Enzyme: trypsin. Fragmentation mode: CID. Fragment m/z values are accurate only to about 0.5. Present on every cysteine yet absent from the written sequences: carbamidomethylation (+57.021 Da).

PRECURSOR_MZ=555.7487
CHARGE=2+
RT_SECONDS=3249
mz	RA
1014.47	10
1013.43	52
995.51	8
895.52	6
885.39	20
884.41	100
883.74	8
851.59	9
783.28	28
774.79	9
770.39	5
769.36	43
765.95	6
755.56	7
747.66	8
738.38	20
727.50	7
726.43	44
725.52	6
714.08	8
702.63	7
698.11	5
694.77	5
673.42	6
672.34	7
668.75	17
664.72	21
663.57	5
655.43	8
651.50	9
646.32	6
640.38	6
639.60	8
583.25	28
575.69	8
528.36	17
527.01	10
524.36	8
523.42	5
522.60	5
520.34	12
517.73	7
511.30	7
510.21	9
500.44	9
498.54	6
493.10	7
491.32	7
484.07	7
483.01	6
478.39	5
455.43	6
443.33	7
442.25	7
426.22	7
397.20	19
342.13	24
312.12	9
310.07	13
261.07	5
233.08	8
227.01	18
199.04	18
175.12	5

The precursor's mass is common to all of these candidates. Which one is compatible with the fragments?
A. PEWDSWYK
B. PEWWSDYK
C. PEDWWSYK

Option C, PEDWWSYK. b and y ions with a match: 8 for A, 6 for B and 11 for C.

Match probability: 99%
Assigned peaks:
a2	199.04
b2	227.01
y2	310.07
b3	342.13
y3	397.20
b4-H2O	510.21
y4	583.25
y5	769.36
y5 isotope	770.39
b6-H2O	783.28
y6	884.41
y6 isotope	885.39
y7-H2O	995.51
y7	1013.43
y7 isotope	1014.47